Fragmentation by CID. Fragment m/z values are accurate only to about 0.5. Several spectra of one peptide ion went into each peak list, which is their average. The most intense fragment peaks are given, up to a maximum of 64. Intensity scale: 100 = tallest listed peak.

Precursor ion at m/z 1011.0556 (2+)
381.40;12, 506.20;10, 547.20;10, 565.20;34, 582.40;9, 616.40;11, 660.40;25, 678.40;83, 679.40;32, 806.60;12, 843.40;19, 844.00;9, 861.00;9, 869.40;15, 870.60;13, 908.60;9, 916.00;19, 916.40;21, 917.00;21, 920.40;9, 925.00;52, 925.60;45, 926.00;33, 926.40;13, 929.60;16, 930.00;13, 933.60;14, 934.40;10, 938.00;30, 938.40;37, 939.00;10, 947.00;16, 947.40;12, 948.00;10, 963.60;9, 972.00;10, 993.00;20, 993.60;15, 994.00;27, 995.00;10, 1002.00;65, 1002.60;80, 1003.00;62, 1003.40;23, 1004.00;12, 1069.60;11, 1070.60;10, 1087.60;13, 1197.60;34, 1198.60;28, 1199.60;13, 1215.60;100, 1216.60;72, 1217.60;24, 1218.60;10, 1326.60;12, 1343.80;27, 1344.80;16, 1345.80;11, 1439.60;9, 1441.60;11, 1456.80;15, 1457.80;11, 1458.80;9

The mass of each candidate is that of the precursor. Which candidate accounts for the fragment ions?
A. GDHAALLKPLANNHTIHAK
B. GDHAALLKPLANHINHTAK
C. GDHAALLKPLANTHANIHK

(C)
Per candidate, the matched b and y ions number 11 for A, 11 for B and 14 for C.

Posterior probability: 99%
Annotation: 582.40 (y5), 1215.60 (y11), 1343.80 (y12), 1456.80 (y13), 925.00 (y17(2+)), 565.20 (b6), 678.40 (b7), 806.60 (b8), 1087.60 (b11), 1439.60 (b14), 547.20 (b6-H2O), 660.40 (b7-H2O), 1069.60 (b11-H2O), 1002.00 (precursor-H2O(2+)), 679.40 (b7 isotope), 1216.60 (y11 isotope), 1344.80 (y12 isotope), 1457.80 (y13 isotope)